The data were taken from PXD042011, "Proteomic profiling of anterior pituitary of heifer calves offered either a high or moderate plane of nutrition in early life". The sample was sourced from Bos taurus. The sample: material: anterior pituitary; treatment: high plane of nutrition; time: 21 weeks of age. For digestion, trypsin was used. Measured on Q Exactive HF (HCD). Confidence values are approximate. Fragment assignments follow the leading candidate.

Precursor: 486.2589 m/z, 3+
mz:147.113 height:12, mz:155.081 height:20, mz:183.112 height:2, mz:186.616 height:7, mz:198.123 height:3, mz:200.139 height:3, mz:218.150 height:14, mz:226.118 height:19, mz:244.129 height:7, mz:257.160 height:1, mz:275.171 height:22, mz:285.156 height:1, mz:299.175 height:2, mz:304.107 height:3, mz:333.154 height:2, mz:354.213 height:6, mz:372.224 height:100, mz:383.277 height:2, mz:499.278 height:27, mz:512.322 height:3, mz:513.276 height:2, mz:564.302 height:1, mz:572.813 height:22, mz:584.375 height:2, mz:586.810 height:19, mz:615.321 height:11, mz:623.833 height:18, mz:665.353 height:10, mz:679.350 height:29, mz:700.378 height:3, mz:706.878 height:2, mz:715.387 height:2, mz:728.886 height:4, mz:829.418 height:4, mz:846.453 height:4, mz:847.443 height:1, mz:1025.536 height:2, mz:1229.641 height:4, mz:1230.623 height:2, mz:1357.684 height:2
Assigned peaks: 1229.641 (y9) | 615.321 (y9^2+) | 1357.684 (y10 +Q) | 679.350 (y10^2+) | 1025.536 (b8) | 513.276 (b8^2+) | 200.139 (a2) | 728.886 (precursor^2+)
Best match: VQDERRQLQER (confidence 90%)
Mods: none
Chemical formula: C58H101N23O21
Calculated monoisotopic mass: 1455.7542 Da
Precursor error: +0.4 ppm
Matched intensity: 14%
Cleavages seen: 3 of 10
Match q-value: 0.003
Protein match: Ciliary rootlet coiled-coil, rootletin (CROCC, E1BBS9)
Protein positions: 1805-1815
Measured neutral mass: 1455.755 Da